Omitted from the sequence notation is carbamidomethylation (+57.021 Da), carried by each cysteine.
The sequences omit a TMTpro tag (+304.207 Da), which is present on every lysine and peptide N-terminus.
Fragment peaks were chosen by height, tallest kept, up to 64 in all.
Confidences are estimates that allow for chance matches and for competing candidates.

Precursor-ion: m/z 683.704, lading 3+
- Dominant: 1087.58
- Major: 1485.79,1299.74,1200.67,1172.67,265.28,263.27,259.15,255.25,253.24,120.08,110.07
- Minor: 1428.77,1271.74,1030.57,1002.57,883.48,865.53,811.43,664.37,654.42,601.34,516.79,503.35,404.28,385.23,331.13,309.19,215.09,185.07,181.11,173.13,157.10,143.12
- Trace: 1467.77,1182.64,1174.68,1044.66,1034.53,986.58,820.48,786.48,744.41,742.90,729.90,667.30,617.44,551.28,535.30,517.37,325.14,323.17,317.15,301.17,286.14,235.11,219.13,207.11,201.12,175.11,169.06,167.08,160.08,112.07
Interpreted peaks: 1087.58 [b7] | 110.07 [imm(H)] | 1172.67 [a8] | 1200.67 [b8] | 1299.74 [b9] | 120.08 [imm(F)] | 1485.79 [b11] | 1030.57 [b6] | 1428.77 [b10] | 883.48 [b5] | 1271.74 [a9] | 654.42 [b3] | 404.28 [b1] | 385.23 [b4^2] | 1002.57 [a6] | 219.13 [y2] | 517.37 [b2] | 535.30 [b7-H2O^2] | 286.14 [int VEG] | 1467.77 [b11-H2O] | 1182.64 [b8-H2O] | 201.12 [y2-H2O]
Peptide matches: {"VIHDNFGIVEGLMTTV": "99%"}
Monoisotopic mass: 2048.0937 Da | Intensity explained: 52% | Cleavages seen: 12 of 15 | Precursor neutral mass: 2048.090 Da | Specificity: one end was not made by the enzyme

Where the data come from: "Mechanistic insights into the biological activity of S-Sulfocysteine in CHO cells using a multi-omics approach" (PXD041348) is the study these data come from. Taxon: Cricetulus griseus. Conditions of this sample: run type: fraction series; strain: CHO-K1 GS; material: cells; extract: tryptic peptides, high pH reversed-phase fraction; fraction: fraction 3. The protease here was trypsin. The instrument used was timsTOF Pro.